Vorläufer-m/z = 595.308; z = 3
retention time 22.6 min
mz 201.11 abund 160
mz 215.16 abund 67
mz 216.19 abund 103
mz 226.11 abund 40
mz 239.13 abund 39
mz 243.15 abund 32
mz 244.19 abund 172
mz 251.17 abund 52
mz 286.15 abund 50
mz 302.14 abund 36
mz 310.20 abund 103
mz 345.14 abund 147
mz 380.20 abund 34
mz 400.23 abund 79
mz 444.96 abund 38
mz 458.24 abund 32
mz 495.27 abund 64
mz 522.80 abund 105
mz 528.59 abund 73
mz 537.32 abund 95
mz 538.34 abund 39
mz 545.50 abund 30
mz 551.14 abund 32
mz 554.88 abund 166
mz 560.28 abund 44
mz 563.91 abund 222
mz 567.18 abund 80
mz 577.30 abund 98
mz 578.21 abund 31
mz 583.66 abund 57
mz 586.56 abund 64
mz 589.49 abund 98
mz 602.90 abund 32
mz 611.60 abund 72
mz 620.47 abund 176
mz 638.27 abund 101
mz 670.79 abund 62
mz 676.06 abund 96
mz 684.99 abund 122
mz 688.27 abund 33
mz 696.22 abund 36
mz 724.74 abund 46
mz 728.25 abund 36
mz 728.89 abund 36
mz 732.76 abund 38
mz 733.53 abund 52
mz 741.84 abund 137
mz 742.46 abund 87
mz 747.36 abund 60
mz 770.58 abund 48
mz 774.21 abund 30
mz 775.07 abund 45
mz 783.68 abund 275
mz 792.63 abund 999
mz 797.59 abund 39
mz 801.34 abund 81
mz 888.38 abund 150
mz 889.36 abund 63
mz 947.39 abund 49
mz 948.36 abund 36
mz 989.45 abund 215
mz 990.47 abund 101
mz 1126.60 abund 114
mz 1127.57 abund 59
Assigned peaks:
y2 +PK: 244.19
y3 +R: 400.23
y4 +H: 537.32
y5 +T: 638.27
y6 +Y: 801.34
y7 +S: 888.38
y7++: 444.96
y8 +T: 989.45
y9 +H: 1126.60
y9++: 563.91
y10++ +L: 620.47
y11++ +E: 684.99
y12++ +N: 741.84
y13++ +T: 792.63
b2 +SL: 201.11
b3 +T: 302.14
y2-H2O: 226.11
y9-H2O++: 554.88
y11-H2O++: 676.06
precursor-H2O+++: 589.49
y4 isotope: 538.34
y7 isotope: 889.36
y8 isotope: 990.47
y9 isotope: 1127.57
Leading candidate: SLTNELHTSYTHRPK
Confidence: firm, 99%
Mods: none; Explained intensity: 59%; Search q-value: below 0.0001; Protein: Asparagine synthetase [glutamine-hydrolyzing] 2 (asnH, P42113); Taxon: Bacillus subtilis; Residues whose order the peaks leave open: S1-L2, P14-K15

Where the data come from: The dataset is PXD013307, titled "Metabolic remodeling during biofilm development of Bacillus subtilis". Species of origin: Bacillus subtilis subsp. subtilis NCIB 3610 = ATCC 6051 = DSM 10. Sample details: strain: NCIB 3610; material: pellicle biofilm cells; time: 28 h. Proteins were digested with trypsin. Fragmentation = HCD. Low-resolution MS/MS; allow 0.5 m/z on fragment masses.